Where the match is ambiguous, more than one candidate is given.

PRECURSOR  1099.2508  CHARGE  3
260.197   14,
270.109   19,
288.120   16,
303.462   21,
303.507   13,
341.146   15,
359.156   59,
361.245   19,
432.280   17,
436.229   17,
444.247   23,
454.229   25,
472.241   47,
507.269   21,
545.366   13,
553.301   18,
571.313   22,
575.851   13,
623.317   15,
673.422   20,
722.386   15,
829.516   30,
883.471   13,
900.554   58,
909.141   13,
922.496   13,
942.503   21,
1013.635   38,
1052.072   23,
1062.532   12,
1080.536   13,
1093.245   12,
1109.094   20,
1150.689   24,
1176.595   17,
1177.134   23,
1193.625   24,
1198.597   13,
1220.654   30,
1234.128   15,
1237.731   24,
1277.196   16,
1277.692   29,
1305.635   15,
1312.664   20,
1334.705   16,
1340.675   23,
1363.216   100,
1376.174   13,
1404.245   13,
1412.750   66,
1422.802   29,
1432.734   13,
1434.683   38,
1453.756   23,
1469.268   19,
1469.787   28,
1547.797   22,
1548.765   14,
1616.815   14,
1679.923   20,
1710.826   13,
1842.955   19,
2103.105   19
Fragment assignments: 260.197 (y2 +LK); 361.245 (y3 +T); 432.280 (y4 +A); 545.366 (y5 +L); 673.422 (y6 +Q); 829.516 (y8 +GV); 900.554 (y9 +A); 1013.635 (y10 +L); 1150.689 (y11 +H); 575.851 (y11^2+); 1237.731 (y12 +S); 1422.802 (y15 +GGA); 1679.923 (y17 +EQ); 1842.955 (y18 +Y); 2103.105 (y20 +FL); 1052.072 (y20^2+); 1177.134 (y22^2+ +HI); 1220.654 (y23^2+ +S); 1277.196 (y24^2+ +L); 1334.705 (y25^2+ +D); 1363.216 (y26^2+ +G); 1412.750 (y27^2+ +V); 1469.268 (y28^2+ +L); 288.120 (b3 +GTE); 359.156 (b4 +A); 472.241 (b5 +L); 571.313 (b6 +V); 1080.536 (b11); 1193.625 (b12 +I); 1340.675 (b13 +F); 1453.756 (b14 +L); 1616.815 (b15 +Y); 1198.597 (b23^2+); 1234.128 (b24^2+ +A); 1376.174 (b27^2+ +GVQ); 1432.734 (b28^2+ +L); 1404.245 (y27-NH3^2+); 270.109 (b3-H2O); 341.146 (b4-H2O); 454.229 (b5-H2O); 553.301 (b6-H2O); 1062.532 (b11-H2O); 444.247 (a5); 1093.245 (precursor-H2O^3+); 1277.692 (y24^2+ 13C)
Peptide call: GTEALVGDLSHIFLYEQGGASHLAGVQLATLK
Probability: 99%
Modified residues: none | Chemical formula: C148H235N39O46 | Intensity explained: 76% | Cleavages seen: 24 of 31 | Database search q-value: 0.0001 | Protein match: LD34157p (Dmel\CG10184, Q9VCK6) | Position in protein: 79-110 | Organism: Drosophila melanogaster | Neutral mass: 3294.731 Da
Likely interfering peptide: DGSLNYIEENDEVLVAGFGR/2 at m/z 1099.03, with 436.229 (y4); 507.269 (y5); 1176.595 (y11); 1305.635 (y12); 1434.683 (y13); 1710.826 (y15)

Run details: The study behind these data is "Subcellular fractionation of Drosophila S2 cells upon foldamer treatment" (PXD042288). This sample is of Drosophila melanogaster origin. Sample conditions: material: cultured cells; medium: Schneider's Drosophila medium; time: 48 h. The proteins underwent trypsin digestion. Fragmentation by HCD; spectra measured on Q Exactive HF.